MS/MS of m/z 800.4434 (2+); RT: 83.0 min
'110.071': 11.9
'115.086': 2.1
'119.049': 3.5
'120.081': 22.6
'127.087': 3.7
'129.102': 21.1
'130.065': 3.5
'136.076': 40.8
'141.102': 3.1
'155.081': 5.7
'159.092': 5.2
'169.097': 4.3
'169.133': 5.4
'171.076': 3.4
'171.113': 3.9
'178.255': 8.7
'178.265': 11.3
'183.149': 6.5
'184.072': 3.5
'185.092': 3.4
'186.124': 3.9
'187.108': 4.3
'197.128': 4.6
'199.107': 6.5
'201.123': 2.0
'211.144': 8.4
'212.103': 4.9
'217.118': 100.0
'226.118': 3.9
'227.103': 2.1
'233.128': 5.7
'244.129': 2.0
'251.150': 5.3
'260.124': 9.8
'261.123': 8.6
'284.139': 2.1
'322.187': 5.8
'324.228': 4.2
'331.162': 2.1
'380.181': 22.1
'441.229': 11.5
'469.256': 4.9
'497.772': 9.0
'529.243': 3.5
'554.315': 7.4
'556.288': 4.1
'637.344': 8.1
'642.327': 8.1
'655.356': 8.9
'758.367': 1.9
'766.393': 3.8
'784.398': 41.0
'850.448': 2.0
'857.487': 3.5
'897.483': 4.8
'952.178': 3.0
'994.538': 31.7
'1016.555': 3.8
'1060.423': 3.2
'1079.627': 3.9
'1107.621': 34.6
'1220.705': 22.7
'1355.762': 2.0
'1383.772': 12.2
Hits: {"LHAFSVEPLLIYPT": "99%"}
Theoretical neutral mass: 1598.8708 Da
Error: +0.9 ppm
Matched intensity: 75%
Cleavages seen: 11 of 13
Protein: Procollagen galactosyltransferase 1 (COLGALT1, Q8NBJ5)
Location: 546-559
Organism: Homo sapiens
Precursor neutral mass: 1598.872 Da
Order not fixed by the main ion series: L1-H2, P13-T14
Annotation:
  110.071 imm H
  120.081 imm F
  136.076 imm Y
  169.097 int. SV-H2O
  183.149 int. PL-CO
  187.108 int. SV
  199.107 y2-H2O
  211.144 int. PL
  217.118 y2
  227.103 int. EP
  233.128 int. YP-CO
  251.150 b2
  261.123 int. YP
  322.187 b3
  324.228 int. PLL
  380.181 y3
  441.229 b8²⁺
  469.256 b4
  497.772 b9²⁺
  554.315 b10²⁺
  556.288 b5
  637.344 b6-H2O
  655.356 b6
  766.393 b7-H2O
  784.398 b7
  994.538 b9
  1079.627 a10
  1107.621 b10
  1220.705 b11
  1383.772 b12

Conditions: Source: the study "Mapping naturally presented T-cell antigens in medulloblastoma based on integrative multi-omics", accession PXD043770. The sample is from Homo sapiens. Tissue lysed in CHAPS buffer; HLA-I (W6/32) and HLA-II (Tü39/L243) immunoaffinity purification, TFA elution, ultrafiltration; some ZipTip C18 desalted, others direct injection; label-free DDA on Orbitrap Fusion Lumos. Measurement was carried out with no protease digestion. The peptide ions were fragmented by HCD; the mass spectrometer was Orbitrap Fusion Lumos.